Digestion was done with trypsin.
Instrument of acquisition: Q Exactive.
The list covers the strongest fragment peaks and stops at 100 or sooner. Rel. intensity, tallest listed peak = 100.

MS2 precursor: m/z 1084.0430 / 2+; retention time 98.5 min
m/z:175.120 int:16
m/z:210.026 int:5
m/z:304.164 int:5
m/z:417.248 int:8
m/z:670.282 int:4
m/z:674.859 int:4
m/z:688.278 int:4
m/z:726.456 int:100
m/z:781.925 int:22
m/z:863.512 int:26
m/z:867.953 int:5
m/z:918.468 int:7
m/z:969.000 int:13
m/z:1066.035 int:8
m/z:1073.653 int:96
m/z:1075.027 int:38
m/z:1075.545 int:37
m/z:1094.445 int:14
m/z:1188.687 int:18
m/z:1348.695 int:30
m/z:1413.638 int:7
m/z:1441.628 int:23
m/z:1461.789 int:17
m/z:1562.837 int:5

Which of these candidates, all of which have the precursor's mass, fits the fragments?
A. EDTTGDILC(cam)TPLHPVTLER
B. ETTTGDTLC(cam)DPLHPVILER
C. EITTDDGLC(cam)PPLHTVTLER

Answer: B
Tally of matched b and y ions: 3 for A, 17 for B and 3 for C.

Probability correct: 0.99
Assigned peaks:
175.120 → y1
304.164 → y2
417.248 → y3
726.456 → y6
863.512 → y7
1073.653 → y9
1188.687 → y10
1348.695 → y11
674.859 → y11^2
1461.789 → y12
1562.837 → y13
781.925 → y13^2
867.953 → y15^2
918.468 → y16^2
969.000 → y17^2
1094.445 → b10
1441.628 → b13
688.278 → b7-H2O
1413.638 → a13
1075.027 → p-H2O^2